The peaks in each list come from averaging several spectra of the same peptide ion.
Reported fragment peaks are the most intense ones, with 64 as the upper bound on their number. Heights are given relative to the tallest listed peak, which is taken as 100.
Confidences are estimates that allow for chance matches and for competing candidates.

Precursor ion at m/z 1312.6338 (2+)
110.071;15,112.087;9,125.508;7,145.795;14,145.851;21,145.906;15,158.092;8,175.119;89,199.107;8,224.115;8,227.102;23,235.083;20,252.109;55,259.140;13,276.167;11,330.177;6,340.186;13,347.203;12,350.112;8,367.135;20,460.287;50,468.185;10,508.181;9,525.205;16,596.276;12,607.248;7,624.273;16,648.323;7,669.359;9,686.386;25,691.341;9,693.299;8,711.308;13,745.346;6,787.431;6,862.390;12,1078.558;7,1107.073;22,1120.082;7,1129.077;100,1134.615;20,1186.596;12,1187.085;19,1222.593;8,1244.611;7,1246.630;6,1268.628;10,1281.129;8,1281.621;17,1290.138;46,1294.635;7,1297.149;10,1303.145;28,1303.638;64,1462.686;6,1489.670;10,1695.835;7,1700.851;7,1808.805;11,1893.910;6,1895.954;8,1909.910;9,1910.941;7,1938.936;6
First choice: DHDTGVSPVFAGGVEYAITPEIATR with a sodium ion in place of a proton (+21.982 Da); the site is not settled
Match confidence: high
Not ruled out: none in contention
Explained peaks:
H immonium	110.071
R-NH3 immonium	112.087
y1-NH3	158.092
y1	175.119
TP internal	199.107
PE internal	227.102
b2-H2O	235.083
y2-NH3	259.140
y2	276.167
y3-NH3	330.177
PEI internal	340.186
y3	347.203
b3-H2O	350.112
y4	460.287
b5-H2O	508.181
b6-H2O	607.248
y6-NH3	669.359
y6	686.386
y7	787.431
y21^2	1078.558
y22-H2O^2	1120.082
y22^2	1129.077
y10	1134.615
y23^2	1186.596
y23^2 iso1	1187.085
y11-NH3	1268.628
precursor-H2O^2	1303.638
y18-NH3	1895.954

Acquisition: Sample: Escherichia coli. Note that fragmentation was by HCD.